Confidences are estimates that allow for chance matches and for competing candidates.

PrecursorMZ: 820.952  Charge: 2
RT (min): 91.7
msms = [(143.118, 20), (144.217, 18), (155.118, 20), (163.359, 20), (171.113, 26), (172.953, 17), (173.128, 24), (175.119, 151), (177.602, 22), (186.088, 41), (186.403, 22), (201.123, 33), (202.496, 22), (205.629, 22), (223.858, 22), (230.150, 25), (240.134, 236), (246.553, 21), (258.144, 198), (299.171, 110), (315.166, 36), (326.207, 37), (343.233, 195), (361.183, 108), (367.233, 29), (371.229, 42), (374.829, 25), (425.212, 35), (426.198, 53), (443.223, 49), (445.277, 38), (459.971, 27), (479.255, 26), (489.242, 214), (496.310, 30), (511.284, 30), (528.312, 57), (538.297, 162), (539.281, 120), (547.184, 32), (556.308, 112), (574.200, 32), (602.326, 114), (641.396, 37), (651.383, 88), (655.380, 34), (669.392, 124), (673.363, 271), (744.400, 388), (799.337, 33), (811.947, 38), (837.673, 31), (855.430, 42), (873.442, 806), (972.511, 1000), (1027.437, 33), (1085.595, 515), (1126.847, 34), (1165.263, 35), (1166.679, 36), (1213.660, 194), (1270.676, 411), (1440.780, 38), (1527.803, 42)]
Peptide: ISGLGQLVEAAIQADR
Posterior probability: 0.99
Next best: none
Mods: none
Chemical formula: C70H121N21O24
Source protein: Sulfurtransferase TusD (THSYN_22535, A0A2K8UH71)
Location: 109-124
Neutral mass: 1639.889 Da
Order not shown by the fragments: A14-D15
Fragment ions: int(GL-CO) 143.118; int(GL) 171.113; a2 173.128; y1 175.119; int(GQ) 186.088; b2 201.123; a3 230.150; b3-H2O 240.134; b3 258.144; int(LGQ) 299.171; int(SGLG) 315.166; a4 343.233; y3 361.183; b4 371.229; y4 489.242; a6 528.312; b6-H2O 538.297; b6-NH3 539.281; b6 556.308; y5 602.326; a7 641.396; b7-H2O 651.383; b7 669.392; y6 673.363; y7 744.400; p-H2O++ 811.947; y8-H2O 855.430; y8 873.442; y9 972.511; y10 1085.595; y11 1213.660; y12 1270.676; y14 1440.780; y15 1527.803

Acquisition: Sampled organism(s): Candidatus Thiodictyon syntrophicum str. Cad16. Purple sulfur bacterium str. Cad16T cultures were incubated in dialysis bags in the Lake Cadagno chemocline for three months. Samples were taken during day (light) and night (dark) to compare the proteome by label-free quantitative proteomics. Conditions of this sample: strain: Cad16T; genome: GCA_002813775.1; material: cells from in situ dialysis bag culture; medium: autotrophic Pfennig's medium II; setting: Lake Cadagno chemocline, in situ. Enzyme used for proteolysis: trypsin. For these measurements the instrument was Q Exactive and fragmentation was done by HCD.